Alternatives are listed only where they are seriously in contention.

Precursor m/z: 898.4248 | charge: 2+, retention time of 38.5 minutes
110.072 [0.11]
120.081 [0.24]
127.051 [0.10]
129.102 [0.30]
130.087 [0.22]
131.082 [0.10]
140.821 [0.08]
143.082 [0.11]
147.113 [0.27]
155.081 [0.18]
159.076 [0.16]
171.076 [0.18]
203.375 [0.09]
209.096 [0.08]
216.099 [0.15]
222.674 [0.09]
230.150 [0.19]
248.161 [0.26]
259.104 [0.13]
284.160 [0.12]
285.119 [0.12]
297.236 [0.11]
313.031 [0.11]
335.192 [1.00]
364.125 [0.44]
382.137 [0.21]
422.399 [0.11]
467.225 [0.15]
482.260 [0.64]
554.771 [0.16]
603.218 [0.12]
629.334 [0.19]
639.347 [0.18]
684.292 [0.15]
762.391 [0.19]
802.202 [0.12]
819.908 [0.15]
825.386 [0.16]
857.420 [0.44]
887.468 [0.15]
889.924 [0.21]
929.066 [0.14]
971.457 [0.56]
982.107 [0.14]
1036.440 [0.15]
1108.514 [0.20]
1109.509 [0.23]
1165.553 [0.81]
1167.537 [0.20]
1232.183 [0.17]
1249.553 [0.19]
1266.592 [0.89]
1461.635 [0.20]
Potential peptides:
  SAGNSLTGHNNNFFSTK, 99%
Molecular formula: C76H114N24O27; Error: +3.6 ppm; Explained intensity: 69%; Bond coverage: 12 of 16; Precursor neutral mass: 1794.835 Da; Order taken from the database: S1-A2, N4-L6
Identified fragments: y3 (335.192) | y11 (1266.592) | y10 (1165.553) | y4 (482.260) | y8 (971.457) | y7 (857.420) | y1-H2O (129.102) | y1 (147.113) | y2 (248.161) | Imm-F (120.081) | y9 M+1 (1109.509) | y1-NH3 (130.087) | precursor-NH3²⁺ (889.924) | b14 (1461.635) | y9 (1108.514) | b12 (1167.537) | y2-H2O (230.150) | y11-NH3 (1249.553) | y5 (629.334) | b2 (159.076) | y9²⁺ (554.771) | b9 (825.386) | b11-NH3 (1036.440) | b3 (216.099) | internal-GNS (259.104) | Imm-H (110.072) | a2 (131.082)

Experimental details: The biological material was derived from Homo sapiens. The experiment used HCD for fragmentation.